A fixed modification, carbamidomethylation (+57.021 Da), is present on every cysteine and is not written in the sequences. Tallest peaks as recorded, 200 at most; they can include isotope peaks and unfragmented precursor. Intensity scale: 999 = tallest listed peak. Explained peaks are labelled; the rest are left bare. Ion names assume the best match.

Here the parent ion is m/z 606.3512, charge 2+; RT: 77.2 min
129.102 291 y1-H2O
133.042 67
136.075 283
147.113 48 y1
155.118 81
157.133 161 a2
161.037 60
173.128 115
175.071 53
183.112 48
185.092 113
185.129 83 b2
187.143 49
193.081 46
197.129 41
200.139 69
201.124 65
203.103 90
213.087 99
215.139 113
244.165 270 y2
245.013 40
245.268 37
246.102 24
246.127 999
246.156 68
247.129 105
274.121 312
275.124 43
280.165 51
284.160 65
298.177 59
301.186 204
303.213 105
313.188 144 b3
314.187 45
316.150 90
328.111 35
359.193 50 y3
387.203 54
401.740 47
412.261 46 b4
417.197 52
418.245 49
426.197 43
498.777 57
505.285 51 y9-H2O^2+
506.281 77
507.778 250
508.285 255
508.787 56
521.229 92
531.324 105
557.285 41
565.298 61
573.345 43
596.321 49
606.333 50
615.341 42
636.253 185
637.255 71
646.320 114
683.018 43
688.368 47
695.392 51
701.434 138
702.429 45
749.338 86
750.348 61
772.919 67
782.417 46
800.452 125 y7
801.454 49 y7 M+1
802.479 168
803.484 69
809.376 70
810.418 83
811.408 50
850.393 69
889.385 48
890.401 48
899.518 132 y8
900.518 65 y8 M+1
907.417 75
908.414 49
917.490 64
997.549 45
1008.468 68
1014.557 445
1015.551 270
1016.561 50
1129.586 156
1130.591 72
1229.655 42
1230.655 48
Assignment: ALQVLQSIDPK, probability 90%
Molecular formula: C54H94N14O17
Calculated mass: 1210.6921 Da
Bond coverage: 6 of 10
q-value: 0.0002
Measured neutral mass: 1210.688 Da
Looks chimeric with: CILTTVDPDTGIIDRK (3+), giving 274.121 [b2], 303.213 [y2], 418.245 [y3], 531.324 [y4], 688.368 [b6], 701.434 [y6], 802.479 [y7], 1014.557 [y9], 1129.586 [y10]

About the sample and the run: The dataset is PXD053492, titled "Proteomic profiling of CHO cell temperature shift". The sample under study is from Cricetulus griseus. Recorded for this sample: strain: CHO-K1 (monoclonal antibody producing); material: cells; medium: SFM-II; treatment: 37 °C (no shift). For digestion, trypsin was used. The fragmentation method was HCD, and the measurements were made on Orbitrap Eclipse.